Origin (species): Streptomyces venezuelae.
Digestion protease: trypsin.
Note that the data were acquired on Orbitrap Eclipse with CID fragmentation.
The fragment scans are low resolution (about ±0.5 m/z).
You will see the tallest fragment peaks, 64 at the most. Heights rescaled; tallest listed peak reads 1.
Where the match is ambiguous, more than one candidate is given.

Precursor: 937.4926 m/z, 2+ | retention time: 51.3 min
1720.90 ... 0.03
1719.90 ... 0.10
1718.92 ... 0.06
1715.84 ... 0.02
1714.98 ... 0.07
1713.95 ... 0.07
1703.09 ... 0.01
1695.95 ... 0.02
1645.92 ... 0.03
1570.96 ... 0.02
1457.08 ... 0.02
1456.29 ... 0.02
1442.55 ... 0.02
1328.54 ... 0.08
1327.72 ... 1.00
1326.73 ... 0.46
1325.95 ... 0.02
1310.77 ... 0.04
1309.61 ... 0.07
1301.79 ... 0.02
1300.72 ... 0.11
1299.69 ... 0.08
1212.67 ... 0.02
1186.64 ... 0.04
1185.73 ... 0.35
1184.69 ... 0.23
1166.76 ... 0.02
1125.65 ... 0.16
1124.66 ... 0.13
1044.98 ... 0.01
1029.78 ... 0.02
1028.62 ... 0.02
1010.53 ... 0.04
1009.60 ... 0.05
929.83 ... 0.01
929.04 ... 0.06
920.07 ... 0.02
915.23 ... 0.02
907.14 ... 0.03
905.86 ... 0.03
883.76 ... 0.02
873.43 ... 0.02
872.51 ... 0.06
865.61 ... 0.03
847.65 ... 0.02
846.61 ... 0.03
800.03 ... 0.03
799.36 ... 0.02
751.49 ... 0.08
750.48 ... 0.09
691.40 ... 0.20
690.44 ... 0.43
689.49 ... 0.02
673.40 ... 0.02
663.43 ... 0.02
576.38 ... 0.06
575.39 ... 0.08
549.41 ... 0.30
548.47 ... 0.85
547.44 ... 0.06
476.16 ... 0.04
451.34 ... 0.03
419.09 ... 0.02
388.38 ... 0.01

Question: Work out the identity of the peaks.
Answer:
451.34 → y1
547.44 → a3
548.47 → y2
549.41 → y2 13C
575.39 → b3
663.43 → y3
673.40 → b4-NH3
690.44 → b4
691.40 → b4 13C
750.48 → y4
846.61 → b6
847.65 → b6 13C
865.61 → y5
1009.60 → b7
1124.66 → b8
1166.76 → y8-H2O
1184.69 → y8
1299.69 → y9
1309.61 → b10-NH3
1310.77 → b10-NH3 13C
1326.73 → b10

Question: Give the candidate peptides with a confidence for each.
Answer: (+304.21)-NGVDGVYDSDPK(+304.21)
Confidence in the match: high

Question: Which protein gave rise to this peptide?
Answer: Uridylate kinase (pyrH, A0A5P2DVC1), residues 178 to 189.

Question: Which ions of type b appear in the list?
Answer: b3, b4, b6, b7, b8 and b10.

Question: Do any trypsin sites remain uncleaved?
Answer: No missed sites.

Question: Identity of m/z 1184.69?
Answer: mz=1184.69; ion=y8; description=the last 8 residues (GVYDSDPK), charge 1+